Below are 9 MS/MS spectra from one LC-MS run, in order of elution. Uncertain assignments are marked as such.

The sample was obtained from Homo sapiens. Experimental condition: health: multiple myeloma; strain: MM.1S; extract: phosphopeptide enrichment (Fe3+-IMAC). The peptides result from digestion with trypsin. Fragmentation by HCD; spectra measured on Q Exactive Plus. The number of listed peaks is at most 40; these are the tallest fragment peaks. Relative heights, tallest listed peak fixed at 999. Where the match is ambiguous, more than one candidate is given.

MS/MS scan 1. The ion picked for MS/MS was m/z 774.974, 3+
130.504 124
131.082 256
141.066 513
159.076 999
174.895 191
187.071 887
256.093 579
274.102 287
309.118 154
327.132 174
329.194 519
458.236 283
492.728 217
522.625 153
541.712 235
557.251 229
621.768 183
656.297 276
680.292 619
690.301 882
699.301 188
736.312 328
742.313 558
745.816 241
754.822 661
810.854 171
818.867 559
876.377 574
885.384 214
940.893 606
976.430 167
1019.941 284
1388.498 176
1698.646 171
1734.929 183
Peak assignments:
- y3, 329.194
- y4, 458.236
- y9^2, 541.712
- b2, 187.071
- b3, 274.102
- y6-H3PO4, 656.297
- y9-H3PO4^2, 492.728
- y10-H3PO4^2, 557.251
- y11-H3PO4^2, 621.768
- y12-H3PO4^2, 690.301
- y13-H3PO4^2, 754.822
- y14-H3PO4^2, 818.867
- y15-H3PO4^2, 876.377
- y16-H3PO4^2, 940.893
- y17-H3PO4^2, 976.430
- y18-H3PO4^2, 1019.941
- b3-H2O, 256.093
- b4-H2O, 327.132
- b7-H2O, 699.301
- a2, 159.076
- prec-H3PO4^3, 742.313
Best candidate: GESAEDKEHEEGRDS[Phospho]EEGPR
Reliability: firm
Runners-up: none close
Modified residues: phosphorylation on S15 | Calculated mass: 2321.9034 Da | Share of listed intensity explained: 73%

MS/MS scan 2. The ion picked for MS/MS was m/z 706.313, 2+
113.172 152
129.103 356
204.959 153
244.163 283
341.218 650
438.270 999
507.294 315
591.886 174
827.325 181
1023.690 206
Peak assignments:
- y2, 244.163
- y3, 341.218
- y4, 438.270
- y1-H2O, 129.103
- y5-H3PO4, 507.294
Best candidate: LSM[Oxidation]EDSKS[Phospho]PPPK
Reliability: good
Runners-up: none close
Modified residues: oxidation on M3 and phosphorylation on S8 | Calculated mass: 1410.6102 Da | Share of listed intensity explained: 75%

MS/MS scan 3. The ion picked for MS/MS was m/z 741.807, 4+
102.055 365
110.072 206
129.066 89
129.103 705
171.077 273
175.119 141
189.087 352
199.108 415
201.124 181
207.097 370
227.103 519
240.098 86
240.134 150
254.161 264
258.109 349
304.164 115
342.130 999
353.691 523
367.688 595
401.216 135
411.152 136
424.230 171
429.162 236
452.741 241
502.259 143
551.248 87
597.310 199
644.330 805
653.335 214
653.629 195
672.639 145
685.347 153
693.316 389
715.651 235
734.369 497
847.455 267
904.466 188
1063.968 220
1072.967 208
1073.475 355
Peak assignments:
- y2, 207.097
- b2, 254.161
- b6, 597.310
- b7, 734.369
- b7^2, 367.688
- b8, 847.455
- b8^2, 424.230
- b9, 904.466
- b9^2, 452.741
- y2-H2O, 189.087
- b13-H2O^2, 685.347
- b20-H3PO4^2, 1072.967
- int PED, 342.130
- int PEDS, 429.162
- E immonium, 102.055
- H immonium, 110.072
- b20-H3PO4^2+i, 1073.475
Best candidate: RPGTQGHLGPEKEEEES[Phospho]DGEPEDSSTS
Reliability: tentative
Runners-up: RPGTQGHLGPEKEEEESDGEPEDS[Phospho]STS (speculative); RPGTQGHLGPEKEEEESDGEPEDSS[Phospho]TS (speculative)

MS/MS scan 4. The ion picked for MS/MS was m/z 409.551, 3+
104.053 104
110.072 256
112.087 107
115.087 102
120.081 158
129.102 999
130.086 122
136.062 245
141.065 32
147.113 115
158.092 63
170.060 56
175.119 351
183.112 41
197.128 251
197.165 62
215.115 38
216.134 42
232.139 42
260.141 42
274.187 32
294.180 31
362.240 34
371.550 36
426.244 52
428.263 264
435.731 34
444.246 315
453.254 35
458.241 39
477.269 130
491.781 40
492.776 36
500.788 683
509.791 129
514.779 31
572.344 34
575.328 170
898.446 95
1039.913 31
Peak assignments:
- y1, 175.119
- y2, 232.139
- y4, 428.263
- y5, 575.328
- y1-NH3, 158.092
- y2-NH3, 215.115
- y8-H3PO4^2, 444.246
- y9-H3PO4^2, 500.788
- R-NH3 immonium, 112.087
- F immonium, 120.081
Best candidate: KLS[Phospho]SRFPVGR
Reliability: fair
Runners-up: KLSS[Phospho]RFPVGR (speculative)

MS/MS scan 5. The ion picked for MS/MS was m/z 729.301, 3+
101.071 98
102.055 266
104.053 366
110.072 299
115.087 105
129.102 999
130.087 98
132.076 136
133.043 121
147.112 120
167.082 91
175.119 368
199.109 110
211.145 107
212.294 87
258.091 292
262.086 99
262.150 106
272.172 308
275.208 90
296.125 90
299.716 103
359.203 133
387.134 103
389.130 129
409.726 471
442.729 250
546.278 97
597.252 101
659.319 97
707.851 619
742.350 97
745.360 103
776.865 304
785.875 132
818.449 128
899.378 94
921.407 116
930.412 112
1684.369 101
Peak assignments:
- y1, 175.119
- y6^2, 359.203
- y7, 818.449
- y7^2, 409.726
- y10^2, 546.278
- y12^2, 659.319
- y13^2, 707.851
- y16^2, 899.378
- b3, 389.130
- y14-H3PO4^2, 742.350
- y15-H3PO4^2, 785.875
- y17-H3PO4^2, 930.412
- int PC[Carbamidomethyl]E, 387.134
- int PPESAD, 597.252
- E immonium, 102.055
- M immonium, 104.053
- C(cam) immonium, 133.043
Best candidate: MPC[Carbamidomethyl]ESS[Phospho]PPESADTPTSTRR
Reliability: good
Runners-up: none close
Modified residues: carbamidomethylation on C3 and phosphorylation on S6 | Calculated mass: 2184.8817 Da | Share of listed intensity explained: 45%

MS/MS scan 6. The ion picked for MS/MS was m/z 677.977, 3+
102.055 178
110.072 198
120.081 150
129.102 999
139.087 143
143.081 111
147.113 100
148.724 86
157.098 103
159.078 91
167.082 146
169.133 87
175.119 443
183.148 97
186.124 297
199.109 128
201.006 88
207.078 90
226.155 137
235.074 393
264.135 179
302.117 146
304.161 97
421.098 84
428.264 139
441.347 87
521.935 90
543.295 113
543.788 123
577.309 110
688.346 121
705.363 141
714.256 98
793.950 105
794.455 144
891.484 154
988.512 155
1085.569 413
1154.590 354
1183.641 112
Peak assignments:
- y1, 175.119
- y5, 577.309
- y6, 705.363
- y8, 891.484
- y9, 988.512
- y10, 1085.569
- y10^2, 543.295
- b2, 235.074
- y6-NH3, 688.346
- y11-H3PO4, 1154.590
- b3-CH4SO, 302.117
- a2, 207.078
Best candidate: M[Oxidation]SMTGAGKS[Phospho]PPSVQSLAMR
Reliability: fair
Runners-up: M[Oxidation]SMT[Phospho]GAGKSPPSVQSLAMR (speculative)

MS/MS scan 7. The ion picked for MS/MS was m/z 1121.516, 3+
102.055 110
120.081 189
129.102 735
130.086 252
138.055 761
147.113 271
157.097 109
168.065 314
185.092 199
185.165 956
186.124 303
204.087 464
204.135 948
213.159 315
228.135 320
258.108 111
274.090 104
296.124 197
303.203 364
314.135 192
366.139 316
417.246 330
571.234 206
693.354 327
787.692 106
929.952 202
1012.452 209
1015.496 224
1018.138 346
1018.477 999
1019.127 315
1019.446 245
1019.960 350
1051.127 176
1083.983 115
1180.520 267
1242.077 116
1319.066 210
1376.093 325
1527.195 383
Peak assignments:
- y1, 147.113
- y2, 204.135
- y3, 303.203
- y4, 417.246
- y6, 693.354
- b2, 213.159
- y1-H2O, 129.102
- y1-NH3, 130.086
- y2-H2O, 186.124
- a2, 185.165
- int VG, 157.097
- int PS, 185.092
- int EQ, 258.108
- int PSE-H2O, 296.124
- int PSE, 314.135
- int PSEQE, 571.234
- E immonium, 102.055
- F immonium, 120.081
Best candidate: VLPSEQESTKKPYRIES[Phospho]DEEEDFENVGK
Reliability: fair
Runners-up: VLPSEQES[Phospho]TKKPYRIESDEEEDFENVGK (speculative)

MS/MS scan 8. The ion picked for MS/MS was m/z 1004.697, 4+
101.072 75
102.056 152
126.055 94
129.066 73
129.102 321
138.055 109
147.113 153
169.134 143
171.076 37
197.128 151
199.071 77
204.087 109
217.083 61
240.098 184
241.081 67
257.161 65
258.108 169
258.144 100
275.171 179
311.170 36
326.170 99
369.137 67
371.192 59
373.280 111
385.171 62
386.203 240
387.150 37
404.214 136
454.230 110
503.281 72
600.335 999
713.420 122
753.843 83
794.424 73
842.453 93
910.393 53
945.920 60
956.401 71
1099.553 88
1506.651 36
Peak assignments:
- y1, 147.113
- y2, 275.171
- y3, 404.214
- y4, 503.281
- y5, 600.335
- y6, 713.420
- y7, 842.453
- y9, 1099.553
- b7, 794.424
- b13, 1506.651
- b13^2, 753.843
- b16^2, 910.393
- b17^2, 945.920
- y1-H2O, 129.102
- y2-H2O, 257.161
- y2-NH3, 258.144
- y3-H2O, 386.203
- int PV-CO, 169.134
- int PV, 197.128
- int SE-H2O, 199.071
- int SE, 217.083
- int EQ-H2O, 240.098
- int EQ, 258.108
- int PVE, 326.170
- int EQE-H2O, 369.137
- int IEQ, 371.192
- int PSEA, 385.171
- int EQE, 387.150
- int PVEQ, 454.230
- Q immonium, 101.072
- E immonium, 102.056
Best candidate: LKNGFPHPEPDC[Carbamidomethyl]NPSEAASEESNS[Phospho]EIEQEIPVEQK
Reliability: speculative
Runners-up: LKNGFPHPEPDC[Carbamidomethyl]NPSEAASEES[Phospho]NSEIEQEIPVEQK (speculative); LKNGFPHPEPDC[Carbamidomethyl]NPSEAAS[Phospho]EESNSEIEQEIPVEQK (speculative)

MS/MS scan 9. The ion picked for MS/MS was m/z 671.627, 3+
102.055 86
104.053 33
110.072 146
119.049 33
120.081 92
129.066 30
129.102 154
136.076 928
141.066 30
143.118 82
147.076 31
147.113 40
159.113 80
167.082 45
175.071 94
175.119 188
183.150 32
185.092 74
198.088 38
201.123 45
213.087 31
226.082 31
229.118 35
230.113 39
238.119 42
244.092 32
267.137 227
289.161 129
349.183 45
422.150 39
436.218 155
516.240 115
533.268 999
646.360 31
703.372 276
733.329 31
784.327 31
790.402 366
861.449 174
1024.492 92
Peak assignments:
- y1, 175.119
- y3, 349.183
- y4, 436.218
- y5, 533.268
- y5^2, 267.137
- y6, 646.360
- y7, 703.372
- y8, 790.402
- y9, 861.449
- y10, 1024.492
- b2, 175.071
- y5-NH3, 516.240
- b3-H2O, 244.092
- a2, 147.076
- int GA, 129.066
- int PS-H2O, 167.082
- int PS, 185.092
- int TGA, 230.113
- M immonium, 104.053
- Y immonium, 136.076
Best candidate: SSSMSS[Phospho]LTGAYASGIPSSSR
Reliability: speculative
Runners-up: SSS[Phospho]MSSLTGAYASGIPSSSR (speculative); SSSMS[Phospho]SLTGAYASGIPSSSR (speculative); SSSMSSLT[Phospho]GAYASGIPSSSR (speculative)